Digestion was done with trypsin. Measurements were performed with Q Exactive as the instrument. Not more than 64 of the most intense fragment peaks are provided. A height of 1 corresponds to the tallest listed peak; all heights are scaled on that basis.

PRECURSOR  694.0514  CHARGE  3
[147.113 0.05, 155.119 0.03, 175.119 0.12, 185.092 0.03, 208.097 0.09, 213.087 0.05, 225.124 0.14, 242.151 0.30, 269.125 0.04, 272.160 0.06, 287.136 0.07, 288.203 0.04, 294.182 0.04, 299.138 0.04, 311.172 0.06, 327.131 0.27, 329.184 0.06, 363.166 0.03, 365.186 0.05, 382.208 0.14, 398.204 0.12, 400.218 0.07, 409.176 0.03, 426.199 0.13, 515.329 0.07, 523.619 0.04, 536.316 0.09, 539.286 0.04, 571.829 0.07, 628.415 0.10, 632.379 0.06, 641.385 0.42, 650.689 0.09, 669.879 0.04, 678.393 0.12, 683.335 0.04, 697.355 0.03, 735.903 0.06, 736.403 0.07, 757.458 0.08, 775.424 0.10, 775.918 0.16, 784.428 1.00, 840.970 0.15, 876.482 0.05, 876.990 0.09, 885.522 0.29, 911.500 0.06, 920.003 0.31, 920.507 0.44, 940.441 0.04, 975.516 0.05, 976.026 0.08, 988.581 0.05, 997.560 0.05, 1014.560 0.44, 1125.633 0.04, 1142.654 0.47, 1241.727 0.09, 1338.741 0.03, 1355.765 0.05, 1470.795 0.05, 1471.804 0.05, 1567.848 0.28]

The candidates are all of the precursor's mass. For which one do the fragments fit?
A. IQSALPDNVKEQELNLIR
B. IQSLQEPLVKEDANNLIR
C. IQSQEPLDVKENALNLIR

A, i.e. IQSALPDNVKEQELNLIR.

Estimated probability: 0.99
Interpreted peaks: 175.12 y1; 288.20 y2; 515.33 y4; 628.42 y5; 757.46 y6; 885.52 y7; 1014.56 y8; 1142.65 y9; 571.83 y9++; 1241.73 y10; 1355.77 y11; 678.39 y11++; 1470.80 y12; 735.90 y12++; 1567.85 y13; 784.43 y13++; 840.97 y14++; 876.48 y15++; 920.00 y16++; 242.15 b2; 329.18 b3; 400.22 b4; 1125.63 y9-NH3; 1338.74 y11-NH3; 669.88 y11-NH3++; 775.42 y13-H2O++; 775.92 y13-NH3++; 911.50 y16-NH3++; 975.52 y17-NH3++; 225.12 b2-NH3; 311.17 b3-H2O; 382.21 b4-H2O; 185.09 int. PD-CO; 213.09 int. PD; 269.13 int. QSA-H2O; 272.16 int. SAL; 287.14 int. QSA; 327.13 int. PDN; 426.20 int. PDNV; 683.34 int. PDNVKE; 736.40 y12++ M+1; 876.99 y15++ M+1; 920.51 y16++ M+1; 976.03 y17-NH3++ M+1; 1471.80 y12 M+1